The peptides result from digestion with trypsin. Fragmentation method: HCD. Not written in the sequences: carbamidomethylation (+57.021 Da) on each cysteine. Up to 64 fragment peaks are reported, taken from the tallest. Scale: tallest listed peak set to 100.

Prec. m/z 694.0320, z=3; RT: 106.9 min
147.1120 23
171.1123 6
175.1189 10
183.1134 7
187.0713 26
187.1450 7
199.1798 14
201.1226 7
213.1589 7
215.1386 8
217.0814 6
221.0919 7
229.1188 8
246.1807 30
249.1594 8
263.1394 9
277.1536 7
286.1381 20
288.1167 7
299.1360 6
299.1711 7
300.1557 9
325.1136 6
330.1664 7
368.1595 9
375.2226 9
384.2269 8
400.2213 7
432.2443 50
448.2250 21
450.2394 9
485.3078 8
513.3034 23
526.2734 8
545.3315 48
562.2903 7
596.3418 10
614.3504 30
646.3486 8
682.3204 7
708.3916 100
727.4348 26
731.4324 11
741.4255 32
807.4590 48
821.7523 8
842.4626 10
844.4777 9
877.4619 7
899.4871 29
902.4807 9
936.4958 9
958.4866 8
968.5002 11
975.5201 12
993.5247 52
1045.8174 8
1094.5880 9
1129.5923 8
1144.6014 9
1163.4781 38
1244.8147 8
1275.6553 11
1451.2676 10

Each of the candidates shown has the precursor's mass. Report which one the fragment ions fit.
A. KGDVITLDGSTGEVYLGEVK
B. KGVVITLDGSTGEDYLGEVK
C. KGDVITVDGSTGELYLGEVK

A, peptide KGDVITLDGSTGEVYLGEVK. Matches among the b and y ions: 17 for A, 6 for B and 9 for C.

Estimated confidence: almost certain
Assigned peaks:
147.11	y(1)
171.11	int. LG
187.07	int. GE
187.15	int. IT-CO
201.12	int. LD-CO
213.16	int. VI
215.14	int. IT
229.12	int. LD
246.18	y(2)
249.16	int. YL-CO
263.14	int. VY
277.15	int. YL
286.14	int. LDG
288.12	int. TGE
299.17	b(6)-NH3++
300.16	int. LGE
330.17	int. TLD
375.22	y(3)
400.22	b(4)
432.24	y(4)
450.24	b(9)++
485.31	a(5)
513.30	b(5)
545.33	y(5)
596.34	b(6)-H2O
614.35	b(6)
708.39	y(6)
727.43	b(7)
807.46	y(7)
842.46	b(8)
899.49	b(9)
936.50	y(8)
958.49	b(19)-H2O++
968.50	b(10)-H2O
975.52	y(9)-H2O
993.52	y(9)
1094.59	y(10)